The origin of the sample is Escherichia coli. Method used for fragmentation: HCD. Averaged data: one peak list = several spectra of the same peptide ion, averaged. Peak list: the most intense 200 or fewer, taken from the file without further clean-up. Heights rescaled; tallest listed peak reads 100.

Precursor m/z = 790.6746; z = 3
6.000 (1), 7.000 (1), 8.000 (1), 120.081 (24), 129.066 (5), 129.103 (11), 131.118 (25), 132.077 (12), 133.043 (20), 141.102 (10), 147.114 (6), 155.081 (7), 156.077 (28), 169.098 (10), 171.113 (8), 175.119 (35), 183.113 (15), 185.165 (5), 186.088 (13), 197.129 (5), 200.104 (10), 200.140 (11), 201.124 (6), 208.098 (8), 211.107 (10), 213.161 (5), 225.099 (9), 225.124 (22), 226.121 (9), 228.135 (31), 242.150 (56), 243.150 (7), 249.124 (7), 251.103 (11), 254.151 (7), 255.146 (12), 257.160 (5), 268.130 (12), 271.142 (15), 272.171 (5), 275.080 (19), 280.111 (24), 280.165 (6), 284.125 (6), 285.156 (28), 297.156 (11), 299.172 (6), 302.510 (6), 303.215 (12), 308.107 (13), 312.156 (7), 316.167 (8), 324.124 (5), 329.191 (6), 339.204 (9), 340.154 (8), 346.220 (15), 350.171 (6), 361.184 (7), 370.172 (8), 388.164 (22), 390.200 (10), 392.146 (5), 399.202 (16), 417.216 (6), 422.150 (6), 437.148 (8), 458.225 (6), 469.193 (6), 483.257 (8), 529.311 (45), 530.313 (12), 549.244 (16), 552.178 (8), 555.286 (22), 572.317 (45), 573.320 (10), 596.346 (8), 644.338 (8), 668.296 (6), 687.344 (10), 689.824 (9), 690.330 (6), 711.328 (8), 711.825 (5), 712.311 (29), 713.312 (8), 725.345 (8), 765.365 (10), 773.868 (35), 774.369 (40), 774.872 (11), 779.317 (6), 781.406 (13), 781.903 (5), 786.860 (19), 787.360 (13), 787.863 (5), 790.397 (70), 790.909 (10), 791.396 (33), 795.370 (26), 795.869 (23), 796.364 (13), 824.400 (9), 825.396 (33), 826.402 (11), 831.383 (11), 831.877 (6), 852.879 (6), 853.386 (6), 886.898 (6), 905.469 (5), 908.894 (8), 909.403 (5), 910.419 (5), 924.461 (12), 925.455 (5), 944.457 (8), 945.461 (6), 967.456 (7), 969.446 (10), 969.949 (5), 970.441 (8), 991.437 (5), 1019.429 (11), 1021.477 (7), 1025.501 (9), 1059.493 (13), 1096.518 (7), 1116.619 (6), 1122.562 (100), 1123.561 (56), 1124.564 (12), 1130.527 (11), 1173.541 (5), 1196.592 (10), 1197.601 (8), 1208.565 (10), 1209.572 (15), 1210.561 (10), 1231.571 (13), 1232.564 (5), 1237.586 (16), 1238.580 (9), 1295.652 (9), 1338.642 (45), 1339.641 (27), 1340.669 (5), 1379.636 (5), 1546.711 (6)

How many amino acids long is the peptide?
19 residues in total.

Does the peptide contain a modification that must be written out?
Yes; carbamidomethylation on C3 and nitration on F4.

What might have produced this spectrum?
INC(cam)F(no2)EDPAFTADYHDPEKR - 0.99

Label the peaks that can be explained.
y4 529.311, y13++ 13C 774.369, y1 175.119, y13++ 773.868, b2 228.135, Imm-F 120.081, b3 388.164, Imm-C(cam) 133.043, y6 781.406, y10 1231.571, y8 1059.493, y2 303.215, y4 13C 530.313, y13++ 13C2 774.872, y14++ 831.383, a2 200.140, y9 1130.527, b2-NH3 211.107, y13-NH3++ 765.365, y11++ 689.824, int PAF 316.167, y12++ 725.345, y7 944.457, y5 644.338, y15-H2O++ 886.898, y14++ 13C 831.877, y11++ 13C 690.330, int DPA 284.125, y7 13C 945.461, int PAFT 417.216, y10 13C 1232.564

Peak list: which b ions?
b2 and b3.

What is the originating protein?
2-methylcitrate dehydratase (prpD, P77243), residues 383 to 401.